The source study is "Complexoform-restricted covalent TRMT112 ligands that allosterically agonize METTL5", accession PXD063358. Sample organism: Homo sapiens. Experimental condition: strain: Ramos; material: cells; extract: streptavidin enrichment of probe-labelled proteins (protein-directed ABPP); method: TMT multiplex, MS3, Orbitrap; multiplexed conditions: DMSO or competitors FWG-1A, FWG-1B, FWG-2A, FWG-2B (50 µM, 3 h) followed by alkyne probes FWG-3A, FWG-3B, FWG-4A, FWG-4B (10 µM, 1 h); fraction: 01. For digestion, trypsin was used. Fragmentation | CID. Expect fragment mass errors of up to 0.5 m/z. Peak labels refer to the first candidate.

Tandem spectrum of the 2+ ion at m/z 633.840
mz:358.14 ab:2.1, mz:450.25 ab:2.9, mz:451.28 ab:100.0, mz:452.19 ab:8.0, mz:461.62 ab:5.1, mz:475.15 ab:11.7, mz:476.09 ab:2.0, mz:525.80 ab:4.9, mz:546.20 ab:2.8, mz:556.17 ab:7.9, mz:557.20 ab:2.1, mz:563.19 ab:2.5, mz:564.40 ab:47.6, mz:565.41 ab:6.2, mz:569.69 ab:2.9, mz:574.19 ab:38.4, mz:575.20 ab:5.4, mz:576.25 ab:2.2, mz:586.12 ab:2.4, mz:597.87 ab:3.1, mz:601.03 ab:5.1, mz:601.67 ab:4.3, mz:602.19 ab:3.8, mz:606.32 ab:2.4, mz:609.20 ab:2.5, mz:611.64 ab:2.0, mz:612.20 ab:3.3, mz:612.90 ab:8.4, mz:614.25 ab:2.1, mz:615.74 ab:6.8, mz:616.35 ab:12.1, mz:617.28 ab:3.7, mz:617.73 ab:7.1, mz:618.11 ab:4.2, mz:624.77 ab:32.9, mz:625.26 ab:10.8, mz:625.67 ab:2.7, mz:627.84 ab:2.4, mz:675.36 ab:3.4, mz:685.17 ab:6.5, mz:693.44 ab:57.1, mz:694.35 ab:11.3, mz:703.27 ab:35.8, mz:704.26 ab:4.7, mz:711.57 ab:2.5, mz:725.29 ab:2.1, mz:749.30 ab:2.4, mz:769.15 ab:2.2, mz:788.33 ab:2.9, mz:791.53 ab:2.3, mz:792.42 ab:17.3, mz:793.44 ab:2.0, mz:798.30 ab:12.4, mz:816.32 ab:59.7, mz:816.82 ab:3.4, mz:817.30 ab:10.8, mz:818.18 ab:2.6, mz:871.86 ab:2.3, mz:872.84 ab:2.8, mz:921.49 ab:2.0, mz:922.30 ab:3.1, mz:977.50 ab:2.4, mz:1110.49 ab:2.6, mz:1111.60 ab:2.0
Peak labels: 451.28: y1+; 452.19: y1+ iso1; 475.15: b4+; 476.09: b4+ iso1; 525.80: y6++; 556.17: b5-H2O+; 557.20: b5-H2O+ iso1; 564.40: y2+; 565.41: y2+ iso1; 574.19: b5+; 575.20: b5+ iso1; 624.77: prec-H2O++; 685.17: b6-H2O+; 693.44: y3+; 694.35: y3+ iso1; 703.27: b6+; 704.26: b6+ iso1; 788.33: a7+; 792.42: y4+; 793.44: y4+ iso1; 798.30: b7-H2O+; 816.32: b7+; 921.49: y5+
Interpretation: DTEEVELK[TMTpro]
How sure: 99%
Formula: C48[13C]7H92N10[15N]2O21 | Calculated mass: 1265.6676 Da | Share of listed intensity explained: 75% | Bonds covered: 6 of 7 | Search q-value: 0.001 | From protein: Translocation protein SEC63 homolog (SEC63, Q9UGP8) | Residues: 675-682 | Residues whose order the peaks leave open: D1-T2